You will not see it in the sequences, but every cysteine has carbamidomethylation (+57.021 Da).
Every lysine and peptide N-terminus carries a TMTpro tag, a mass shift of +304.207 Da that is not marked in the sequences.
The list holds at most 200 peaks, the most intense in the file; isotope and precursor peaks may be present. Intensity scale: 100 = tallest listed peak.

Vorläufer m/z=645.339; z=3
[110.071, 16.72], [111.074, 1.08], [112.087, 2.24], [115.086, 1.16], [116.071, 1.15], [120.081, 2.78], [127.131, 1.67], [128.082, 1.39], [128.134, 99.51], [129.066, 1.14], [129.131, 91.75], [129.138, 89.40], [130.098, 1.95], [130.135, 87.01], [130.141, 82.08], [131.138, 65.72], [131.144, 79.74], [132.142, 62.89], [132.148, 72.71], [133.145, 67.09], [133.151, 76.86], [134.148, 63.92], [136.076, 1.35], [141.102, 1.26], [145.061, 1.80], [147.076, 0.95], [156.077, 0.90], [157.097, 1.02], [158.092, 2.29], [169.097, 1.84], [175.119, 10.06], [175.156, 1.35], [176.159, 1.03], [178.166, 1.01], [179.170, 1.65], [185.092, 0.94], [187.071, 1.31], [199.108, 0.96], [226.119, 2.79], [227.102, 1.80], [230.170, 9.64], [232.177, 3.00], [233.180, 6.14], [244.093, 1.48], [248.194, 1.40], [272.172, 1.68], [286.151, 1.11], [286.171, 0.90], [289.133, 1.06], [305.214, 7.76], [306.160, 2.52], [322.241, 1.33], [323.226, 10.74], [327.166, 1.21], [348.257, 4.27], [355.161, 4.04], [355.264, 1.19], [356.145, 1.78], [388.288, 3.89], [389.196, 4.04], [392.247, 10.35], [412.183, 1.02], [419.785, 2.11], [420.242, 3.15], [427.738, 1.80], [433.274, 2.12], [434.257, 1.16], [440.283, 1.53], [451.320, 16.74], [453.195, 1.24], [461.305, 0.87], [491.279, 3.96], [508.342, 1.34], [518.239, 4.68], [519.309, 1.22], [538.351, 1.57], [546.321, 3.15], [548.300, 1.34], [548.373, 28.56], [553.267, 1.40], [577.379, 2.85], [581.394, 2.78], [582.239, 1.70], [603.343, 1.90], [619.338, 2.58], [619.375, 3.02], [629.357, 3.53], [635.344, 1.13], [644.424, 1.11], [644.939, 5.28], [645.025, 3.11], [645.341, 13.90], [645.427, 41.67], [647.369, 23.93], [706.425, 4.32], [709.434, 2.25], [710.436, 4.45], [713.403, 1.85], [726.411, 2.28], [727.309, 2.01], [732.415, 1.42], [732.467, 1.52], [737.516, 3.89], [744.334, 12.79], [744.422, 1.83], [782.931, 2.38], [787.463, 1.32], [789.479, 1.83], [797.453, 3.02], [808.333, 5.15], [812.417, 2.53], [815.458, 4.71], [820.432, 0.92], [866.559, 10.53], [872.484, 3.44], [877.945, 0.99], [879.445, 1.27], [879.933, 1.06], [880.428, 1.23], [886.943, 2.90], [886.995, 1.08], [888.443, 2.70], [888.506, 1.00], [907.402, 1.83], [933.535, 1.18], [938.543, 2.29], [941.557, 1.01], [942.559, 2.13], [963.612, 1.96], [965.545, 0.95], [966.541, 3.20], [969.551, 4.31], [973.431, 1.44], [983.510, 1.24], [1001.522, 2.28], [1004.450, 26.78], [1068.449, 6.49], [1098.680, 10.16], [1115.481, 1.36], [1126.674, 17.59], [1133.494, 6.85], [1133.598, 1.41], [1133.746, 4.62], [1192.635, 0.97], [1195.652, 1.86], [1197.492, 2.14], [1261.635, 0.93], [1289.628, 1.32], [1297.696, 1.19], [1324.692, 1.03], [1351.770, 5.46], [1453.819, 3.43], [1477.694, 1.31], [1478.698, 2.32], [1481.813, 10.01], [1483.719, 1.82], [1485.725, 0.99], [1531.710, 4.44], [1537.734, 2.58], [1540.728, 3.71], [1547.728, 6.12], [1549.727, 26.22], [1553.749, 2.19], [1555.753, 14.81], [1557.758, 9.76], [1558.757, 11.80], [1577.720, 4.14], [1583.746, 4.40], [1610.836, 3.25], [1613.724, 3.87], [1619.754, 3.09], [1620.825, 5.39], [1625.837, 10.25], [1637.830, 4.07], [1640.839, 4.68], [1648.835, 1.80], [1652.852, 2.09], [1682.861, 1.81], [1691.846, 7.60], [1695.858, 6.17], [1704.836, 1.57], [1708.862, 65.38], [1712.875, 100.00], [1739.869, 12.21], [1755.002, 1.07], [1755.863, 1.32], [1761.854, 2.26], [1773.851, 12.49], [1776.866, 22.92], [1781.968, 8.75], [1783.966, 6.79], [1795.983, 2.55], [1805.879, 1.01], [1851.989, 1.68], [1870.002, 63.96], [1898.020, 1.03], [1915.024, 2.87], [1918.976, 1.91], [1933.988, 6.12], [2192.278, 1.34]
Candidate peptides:
1) KEPYPEEM[Oxidation]MR 85%
Chemical formula: C72[13C]14H138N16[15N]4O25S2; Share of listed intensity explained: 57%; Bonds covered: 9 of 9; Organism: Rattus norvegicus; Observed mass: 1932.995 Da
Interpreted peaks: 112.087 immonium R-NH3, 127.131 tag reporter, 128.134 tag reporter, 129.131 tag reporter, 129.138 tag reporter, 130.135 tag reporter, 130.141 tag reporter, 131.138 tag reporter, 131.144 tag reporter, 132.142 tag reporter, 132.148 tag reporter, 133.145 tag reporter, 133.151 tag reporter, 134.148 tag reporter, 136.076 immonium Y, 158.092 y1-NH3, 175.119 y1, 227.102 y3^2, 289.133 y2-NH3, 305.214 intact tag, 306.160 y2, 356.145 y5^2, 389.196 y3-CH4SO, 453.195 y3, 518.239 y4-CH4SO, 582.239 y4, 645.341 prec^3, 737.516 b1, 744.334 y6-CH4SO, 808.333 y6, 866.559 b2, 907.402 y7-CH4SO, 963.612 b3, 1004.450 y8-CH4SO, 1068.449 y8, 1098.680 a4, 1126.674 b4, 1133.494 y9-CH4SO, 1197.492 y9, 1453.819 a7, 1481.813 b7, 1610.836 b8-H2O

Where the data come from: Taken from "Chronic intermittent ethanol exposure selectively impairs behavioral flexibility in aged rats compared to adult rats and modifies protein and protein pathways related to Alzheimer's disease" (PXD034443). Species: Rattus norvegicus. Conditions of this sample: material: hippocampus; time: aged (70 weeks old at start); tmt mix: ethanol gavage and water gavage rats; fraction: 22. Cleavage enzyme: trypsin. Source instrument: Q Exactive HF.